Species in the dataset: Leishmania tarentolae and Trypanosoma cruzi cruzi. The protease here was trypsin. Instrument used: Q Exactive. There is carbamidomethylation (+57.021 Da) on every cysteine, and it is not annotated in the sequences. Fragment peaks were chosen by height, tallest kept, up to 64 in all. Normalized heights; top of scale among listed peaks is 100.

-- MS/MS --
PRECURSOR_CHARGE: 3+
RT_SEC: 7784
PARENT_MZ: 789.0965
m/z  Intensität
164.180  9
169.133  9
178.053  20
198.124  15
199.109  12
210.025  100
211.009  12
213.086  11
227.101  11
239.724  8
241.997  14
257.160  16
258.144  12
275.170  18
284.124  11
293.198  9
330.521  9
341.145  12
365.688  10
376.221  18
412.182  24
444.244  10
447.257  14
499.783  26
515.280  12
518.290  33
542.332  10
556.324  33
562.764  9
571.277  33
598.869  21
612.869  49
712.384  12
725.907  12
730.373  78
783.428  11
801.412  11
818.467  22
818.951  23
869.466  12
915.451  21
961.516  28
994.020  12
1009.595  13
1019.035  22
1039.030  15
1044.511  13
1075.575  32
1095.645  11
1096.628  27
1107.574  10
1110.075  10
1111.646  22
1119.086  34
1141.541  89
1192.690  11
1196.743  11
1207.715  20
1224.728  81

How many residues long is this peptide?
The peptide has 22 residues.

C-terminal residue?
K, that is, lysine.

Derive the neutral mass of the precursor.
Computed: 2364.268 Da. Method: (m/z − 1.00728) × 3.

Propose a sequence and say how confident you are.
1. KSLDAIVRDLLPENAPDAATQK	very strong, 99%

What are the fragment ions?
198.124 [b2-H2O+], 199.109 [b2-NH3+], 213.086 [int(PD)], 227.101 [int(PE)], 257.160 [y2-H2O+], 258.144 [b5++], 275.170 [y2+], 284.124 [int(APD)], 341.145 [int(PEN)], 365.688 [y7++], 376.221 [y3+], 412.182 [int(PENA)], 444.244 [b4+], 447.257 [y4+], 499.783 [b9++], 515.280 [b5+], 518.290 [y5+], 556.324 [b10++], 562.764 [y11-NH3++], 571.277 [y11++], 612.869 [b11++], 725.907 [b13++], 730.373 [y7+], 783.428 [precursor-NH3+++], 801.412 [y8+], 818.467 [b15++], 869.466 [y16++], 915.451 [y9+], 961.516 [y18++], 1019.035 [y19++], 1044.511 [y10+], 1075.575 [y20++], 1110.075 [b21++], 1111.646 [b10+], 1119.086 [y21++], 1141.541 [y11+], 1207.715 [b11-NH3+], 1224.728 [b11+]

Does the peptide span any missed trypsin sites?
Cleavage was missed after K1 and R8, for a total of 2.